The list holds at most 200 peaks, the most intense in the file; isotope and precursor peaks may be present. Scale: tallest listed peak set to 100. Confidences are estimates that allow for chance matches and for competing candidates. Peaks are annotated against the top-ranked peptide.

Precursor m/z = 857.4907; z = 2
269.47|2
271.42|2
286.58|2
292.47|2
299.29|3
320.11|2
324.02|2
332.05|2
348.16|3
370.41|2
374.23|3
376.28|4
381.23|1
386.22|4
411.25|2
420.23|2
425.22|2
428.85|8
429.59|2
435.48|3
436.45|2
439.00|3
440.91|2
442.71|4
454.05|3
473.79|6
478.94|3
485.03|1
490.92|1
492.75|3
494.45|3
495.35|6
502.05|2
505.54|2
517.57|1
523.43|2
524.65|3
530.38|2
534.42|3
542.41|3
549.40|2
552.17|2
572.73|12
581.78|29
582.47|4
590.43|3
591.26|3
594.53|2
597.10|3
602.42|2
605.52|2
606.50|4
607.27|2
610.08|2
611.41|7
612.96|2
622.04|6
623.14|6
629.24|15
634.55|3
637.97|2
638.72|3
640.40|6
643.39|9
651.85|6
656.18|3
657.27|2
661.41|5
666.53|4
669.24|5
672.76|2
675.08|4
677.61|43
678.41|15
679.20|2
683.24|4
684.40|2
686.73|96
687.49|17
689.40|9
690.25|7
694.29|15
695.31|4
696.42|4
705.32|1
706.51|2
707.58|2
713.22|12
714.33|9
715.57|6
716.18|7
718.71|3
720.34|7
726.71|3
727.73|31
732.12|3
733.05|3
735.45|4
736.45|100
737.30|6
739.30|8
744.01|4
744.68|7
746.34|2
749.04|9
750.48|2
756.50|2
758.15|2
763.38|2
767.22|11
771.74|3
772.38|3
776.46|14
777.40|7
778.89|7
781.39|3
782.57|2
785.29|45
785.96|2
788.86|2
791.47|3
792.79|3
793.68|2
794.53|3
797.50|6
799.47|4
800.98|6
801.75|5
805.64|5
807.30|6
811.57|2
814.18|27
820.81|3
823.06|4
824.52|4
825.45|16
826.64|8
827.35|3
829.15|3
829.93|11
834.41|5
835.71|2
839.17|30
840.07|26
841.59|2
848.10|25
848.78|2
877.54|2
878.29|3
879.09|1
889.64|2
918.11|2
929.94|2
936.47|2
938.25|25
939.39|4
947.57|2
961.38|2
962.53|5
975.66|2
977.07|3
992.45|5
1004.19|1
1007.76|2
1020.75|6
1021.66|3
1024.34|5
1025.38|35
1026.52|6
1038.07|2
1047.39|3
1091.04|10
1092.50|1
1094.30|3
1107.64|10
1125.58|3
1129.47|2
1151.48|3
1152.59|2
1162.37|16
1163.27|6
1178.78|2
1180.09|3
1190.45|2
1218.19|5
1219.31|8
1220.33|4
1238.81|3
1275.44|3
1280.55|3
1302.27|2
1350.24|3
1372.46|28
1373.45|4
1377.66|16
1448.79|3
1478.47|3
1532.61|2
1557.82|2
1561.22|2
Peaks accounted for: 623.14 = y5 | 694.29 = y6 | 825.45 = y7 | 938.25 = y8 | 1025.38 = y9 | 1162.37 = y10 | 581.78 = y10++ | 1372.46 = y12 | 686.73 = y12++ | 736.45 = y13++ | 439.00 = b4 | 552.17 = b5 | 689.40 = b6 | 776.46 = b7 | 1219.31 = b11 | 807.30 = y7-H2O | 572.73 = y10-H2O++ | 629.24 = y11-H2O++ | 324.02 = b3-H2O | 848.10 = p-H2O++ | 695.31 = y6 isotope | 777.40 = b7 isotope | 826.64 = y7 isotope | 939.39 = y8 isotope | 1026.52 = y9 isotope | 1163.27 = y10 isotope | 1220.33 = b11 isotope | 1373.45 = y12 isotope
Putative peptide: IEVPLHSLMAQTQLK(+6.02) [almost certain]
Formula: C70[13C]6H130N20O22S | Theoretical neutral mass: 1712.9591 Da | Precursor error: +4.5 ppm | Share of listed intensity explained: 38% | Cleavages seen: 10 of 14 | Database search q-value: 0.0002 | Precursor neutral mass: 1712.967 Da

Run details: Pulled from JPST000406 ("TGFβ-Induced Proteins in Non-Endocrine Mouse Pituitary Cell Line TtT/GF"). This sample is of Mus musculus origin. Conditions of this sample: strain: TtT/GF; material: cultured cells; silac mix: vehicle (light) and SB431542 TGFβ receptor I inhibitor (heavy); fraction: fraction 15. The digesting enzyme was trypsin. Mass spectrometer used: LTQ Orbitrap. Expect fragment mass errors of up to 0.5 m/z.